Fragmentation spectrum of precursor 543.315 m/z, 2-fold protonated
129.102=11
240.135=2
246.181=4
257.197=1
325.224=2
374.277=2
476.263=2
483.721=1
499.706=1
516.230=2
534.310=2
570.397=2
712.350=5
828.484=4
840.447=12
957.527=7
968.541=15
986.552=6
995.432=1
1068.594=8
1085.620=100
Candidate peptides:
1. KEEEPVKKV, probability 99%
Formula: C48H84N12O16 | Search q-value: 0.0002 | Order not fixed by the main ion series: P5-V6
Annotation: y2 at 246.181, y3 at 374.277, y5 at 570.397, y7 at 828.484, y8 at 957.527, b4 at 516.230, b6 at 712.350, b7 at 840.447, b8 at 968.541, b2-18 at 240.135, b8-17^2 at 476.263, p-18^2 at 534.310, p at 1085.620, internal PVK at 325.224

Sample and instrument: Material from Homo sapiens was analysed. Sample preparation did not include digestion with a protease. The spectra were recorded on Orbitrap Ascend.